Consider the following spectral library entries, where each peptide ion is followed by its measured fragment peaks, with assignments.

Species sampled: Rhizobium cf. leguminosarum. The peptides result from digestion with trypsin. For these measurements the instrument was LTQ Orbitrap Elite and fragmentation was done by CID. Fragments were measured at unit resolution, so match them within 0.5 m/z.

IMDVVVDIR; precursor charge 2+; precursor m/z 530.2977
168.92 9
174.86 9 y1
212.81 2
216.85 18 a2
225.93 2
226.79 3
244.92 15 b2
246.82 2
268.84 3
269.79 2
286.99 4
287.99 13 y2
303.92 3
313.93 3
328.01 4
345.91 3
356.16 2
360.00 16 b3
372.95 2
373.51 2
382.94 5
387.16 2
397.54 3
399.04 2
399.99 2
403.03 16 y3
412.87 3
417.03 6
428.07 4
431.10 14 a4
433.75 2
437.09 5
440.11 2
445.08 4
452.73 3
459.03 30 b4
472.60 3
473.65 3
477.52 3
478.08 2
485.05 3
485.94 4
486.68 3
490.24 3
491.10 8
495.06 8
496.01 3
498.02 3
502.17 55 y4
503.11 4 y4 iso1
504.20 2
507.21 3
507.56 2
508.09 3
512.18 17
513.10 14
515.67 2
517.94 4
518.68 2
520.63 16
521.09 21 prec-H2O++
522.43 2
540.16 3 b5-H2O
550.00 3
557.36 2
558.16 20 b5
599.34 2
601.20 59 y5
602.11 3 y5 iso1
604.26 4
615.10 2
617.10 3
620.53 3
644.25 2
644.88 4
657.20 10 b6
663.75 2
677.23 4
679.80 2
680.64 2
681.19 4
688.34 2
700.26 11 y6
703.21 2
721.87 2
733.28 3
744.37 2
746.63 2
772.22 14 b7
773.17 2 b7 iso1
794.19 6
795.28 2
814.35 2
815.36 100 y7
816.36 12 y7 iso1
817.03 2
846.29 5
885.23 4 b8
888.33 2
946.39 7 y8
Confidence: 0.99

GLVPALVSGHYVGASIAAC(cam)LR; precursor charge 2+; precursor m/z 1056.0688
448.08 3 y3
519.18 4 y4
551.18 5 b6
590.18 4 y5
650.24 5
703.26 4 y6
760.19 3
767.23 3
780.80 4 y15++
790.26 8 y7
791.44 3 y7 iso1
825.37 7
837.30 4 y16++
837.78 5
841.42 3
861.48 5 y8
862.70 4
903.36 5
912.36 7
912.81 9
913.42 8 b10-H2O
918.34 25 y9
919.35 15 y9 iso1
921.35 99
921.77 100 y18++
922.30 47
924.30 5
926.14 3
928.26 3
931.41 9 b10
932.44 5 b10 iso1
941.37 3
970.95 8
971.38 10 y19++
972.03 4
987.34 5
988.32 8
989.44 5
1017.43 18 y10
1018.42 7 y10 iso1
1021.31 4
1030.20 3
1033.28 3
1034.20 3
1038.37 6
1039.09 5
1039.41 4
1040.37 3
1046.93 4 prec-H2O++
1094.46 12 b11
1095.47 6 b11 iso1
1180.50 20 y11
1181.41 13 y11 iso1
1182.56 5
1193.52 15 b12
1194.55 9 b12 iso1
1195.48 4
1222.33 7
1222.65 3
1223.36 5
1232.51 6 b13-H2O
1233.45 3 b13-H2O iso1
1250.61 4 b13
1270.47 5
1271.46 4
1317.51 11 y12
1318.55 10 y12 iso1
1319.57 4
1321.61 8 b14
1322.55 4 b14 iso1
1341.80 4
1342.52 4
1369.58 4
1370.60 5
1374.55 22 y13
1375.62 9 y13 iso1
1376.57 7
1408.64 4 b15
1461.57 35 y14
1462.62 24 y14 iso1
1463.65 10
1499.56 3
1510.56 4
1522.78 3
1560.65 14 y15
1561.70 11 y15 iso1
1562.48 3
1562.72 6
1572.55 4
1573.65 7
1574.73 4
1592.71 3 b17
1593.65 3 b17 iso1
1664.80 3
1673.82 4 y16
1841.87 6 y18
1842.36 3
1842.82 7
1843.85 6
1937.08 5
Confidence: 0.99

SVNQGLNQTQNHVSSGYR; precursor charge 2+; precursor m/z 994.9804
395.01 12
482.15 22 y4
551.16 7 y5-H2O
569.18 99 y5
570.17 26 y5 iso1
668.22 48 y6
669.20 14 y6 iso1
695.65 7
696.11 9
713.27 6 b7
772.21 6
780.85 21 y14++
781.25 15
805.35 48 y7
806.36 20 y7 iso1
807.21 5
824.27 8 b8-NH3
827.82 11
828.35 10
835.87 7 y15-H2O++
836.35 33
836.70 20
837.33 7
841.38 9 b8
844.89 10 y15++
845.44 6
884.36 12
884.89 17
885.35 15
892.87 7 y16-H2O++
893.38 29
893.79 31
901.96 65 y16++
902.40 56
919.37 49 y8
920.44 17 y8 iso1
921.38 8
942.38 6 b9
943.39 6
948.36 9
948.88 7
956.89 22
957.30 26
957.84 10
959.86 5
968.53 11
968.87 19
969.39 25
969.79 11
972.37 6
977.79 100
978.36 61
978.86 21
985.90 8 prec-H2O++
986.44 16
1030.36 5 y9-NH3
1047.46 36 y9
1048.39 16 y9 iso1
1053.38 6 b10-NH3
1131.57 8
1132.46 6
1148.52 59 y10
1149.53 35 y10 iso1
1150.56 13
1184.53 6 b11
1258.56 8 y11-H2O
1259.58 14 y11-NH3
1260.53 8 y11-NH3 iso1
1276.57 29 y11
1277.55 26 y11 iso1
1278.63 8
1303.58 6 b12-H2O
1304.56 10 b12-NH3
1321.63 25 b12
1322.57 21 b12 iso1
1323.57 9
1373.58 14 y12-NH3
1374.55 11 y12-NH3 iso1
1375.57 6
1390.64 48 y12
1391.69 39 y12 iso1
1392.70 16
1402.72 8 b13-H2O
1403.69 22 b13-NH3
1404.69 15 b13-NH3 iso1
1420.70 63 b13
1421.67 42 b13 iso1
1422.59 16
1503.66 10 y13
1507.73 17 b14
1508.72 13 b14 iso1
1543.74 7 y14-NH3
1560.80 20 y14
1561.77 14 y14 iso1
1594.67 7 b15
1595.73 7 b15 iso1
1798.91 5
1814.91 11 b17
1815.74 11 b17 iso1
1816.91 8
Confidence: 0.99

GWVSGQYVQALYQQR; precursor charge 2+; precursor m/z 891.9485
302.92 7
343.07 6 b3
431.09 38 y3
517.16 5
518.18 4
577.37 5
594.19 100 y4
595.19 36 y4 iso1
596.11 5
597.12 7 b6-H2O
598.04 6
614.41 5
615.24 7 b6
616.17 4
671.25 6
680.02 5
707.28 43 y5
708.30 21 y5 iso1
712.28 8
720.77 13 y12++
721.32 8
734.31 6
752.30 5
760.28 8 b7-H2O
761.30 10 b7-NH3 or y6-NH3
762.47 5
763.29 4
769.27 14
770.49 20 y13++
770.84 12
771.19 9
778.35 86 y6
779.30 19 y6 iso1
780.25 4
839.74 7
844.30 5
849.30 6
855.10 4
859.36 14 b8-H2O
860.28 17 b8-NH3
861.34 5 b8-NH3 iso1
868.37 6
874.37 13
875.00 12
875.34 6
876.29 4
877.29 39 b8
878.30 19 b8 iso1
879.28 5
882.86 6 prec-H2O++
906.37 76 y7
907.37 34 y7 iso1
907.80 8
908.30 5
916.40 5
970.37 7
987.44 4
988.44 7
989.42 6
1005.40 58 y8 or b9
1006.44 40
1007.48 11
1058.46 4 b10-H2O
1059.37 6 b10-NH3
1076.45 22 b10
1077.49 20
1078.38 8
1079.45 7
1080.46 6
1151.43 6 y9-NH3
1152.50 5 y9-NH3 iso1
1168.56 38 y9
1169.54 24 y9 iso1
1170.56 11
1171.56 9
1171.80 5
1172.51 8
1173.44 7
1189.53 53 b11
1190.55 37 b11 iso1
1191.44 6
1191.79 9
1245.98 5
1296.63 12 y10
1323.39 5
1334.55 9 b12-H2O
1335.62 5
1336.60 5 y11-NH3
1351.55 5
1352.64 27 b12
1353.68 39 y11
1354.57 19 y11 iso1
1355.66 8
1440.74 24 y12
1441.65 16 y12 iso1
1442.65 7
1480.60 11 b13
1481.63 12 b13 iso1
1608.65 10 b14
1609.84 14
Confidence: 0.99